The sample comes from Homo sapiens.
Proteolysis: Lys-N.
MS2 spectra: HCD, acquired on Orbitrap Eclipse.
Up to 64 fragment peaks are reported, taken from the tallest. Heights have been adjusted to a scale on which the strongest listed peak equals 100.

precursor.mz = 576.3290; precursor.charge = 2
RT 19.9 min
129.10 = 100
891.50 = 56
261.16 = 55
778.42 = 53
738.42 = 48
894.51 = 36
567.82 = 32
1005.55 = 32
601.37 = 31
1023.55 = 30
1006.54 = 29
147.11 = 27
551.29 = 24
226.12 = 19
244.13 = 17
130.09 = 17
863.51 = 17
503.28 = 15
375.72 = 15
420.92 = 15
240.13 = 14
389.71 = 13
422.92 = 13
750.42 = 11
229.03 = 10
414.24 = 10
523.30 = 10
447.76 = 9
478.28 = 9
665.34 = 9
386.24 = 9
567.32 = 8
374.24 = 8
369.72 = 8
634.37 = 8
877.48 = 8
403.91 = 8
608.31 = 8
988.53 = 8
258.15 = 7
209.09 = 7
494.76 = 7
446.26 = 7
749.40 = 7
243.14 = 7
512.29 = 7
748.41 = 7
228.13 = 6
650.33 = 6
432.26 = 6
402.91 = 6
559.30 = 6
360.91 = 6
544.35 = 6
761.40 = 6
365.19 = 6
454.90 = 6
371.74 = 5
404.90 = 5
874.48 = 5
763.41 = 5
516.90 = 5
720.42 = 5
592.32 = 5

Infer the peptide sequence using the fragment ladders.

The precursor has m/z 576.3290 and charge 2+, which gives a neutral mass of 1150.643 Da.

We read the y series from the C-terminus, starting from water plus a proton (19.018):
y1 147.11: +128.09 = K
y2 261.16: +114.05 = N
y3 374.24: +113.08 = L/I
y5 544.35: +170.11 = a gap that fits A + V, or G + L/I (order open)
y6 601.37: +57.02 = G
y7 738.42: +137.05 = H
y? 894.51: +156.09 = a gap that fits R, or G + V (order open)
y? 1023.55: +129.04 = E
Taking the last y ion from MH+ leaves 128.10 = K

b series (read from the N-terminus; start 1.007, a proton):
b2 258.15: +257.14 = a gap that fits E + K, or R + T (order open)
b? 414.24: +156.09 = a gap that fits R, or G + V (order open)
b? 551.29: +137.05 = H
b? 608.31: +57.02 = G
b? 665.34: +57.03 = G
b? 778.42: +113.08 = L/I
b? 891.50: +113.08 = L/I
b? 1005.55: +114.05 = N
Delta (MH+ - H2O - last b): 128.09 = K

Putting the steps together: KE(156.09 Da)HGGLLNK. This is not a full sequence. L stands for leucine or isoleucine, which have the same mass.

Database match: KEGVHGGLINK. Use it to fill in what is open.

GV accounts for the 156.09 gap (calc. 156.090).
The peptide's calculated mass is 1150.646 Da.

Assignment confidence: firm
Peak labels: y1 147.11 | y2 261.16 | y3 374.24 | y5 544.35 | y6 601.37 | y7 738.42 | y7++ 369.72 | y9 894.51 | y9++ 447.76 | y10 1023.55 | y10++ 512.29 | b2 258.15 | b4 414.24 | b5 551.29 | b6 608.31 | b7 665.34 | b8 778.42 | b8++ 389.71 | b9 891.50 | b9++ 446.26 | b10 1005.55 | b10++ 503.28 | y1-H2O 129.10 | y1-NH3 130.09 | y2-H2O 243.14 | y2-NH3 244.13 | y9-NH3 877.48 | y10-NH3 1006.54 | b2-H2O 240.13 | b8-NH3 761.40 | b9-NH3 874.48 | b10-NH3 988.53 | b10-NH3++ 494.76 | a4 386.24 | a5 523.30 | a8 750.42 | a9 863.51 | precursor-H2O++ 567.32 | precursor-NH3++ 567.82 | internal IN 228.13 | internal HGGL 365.19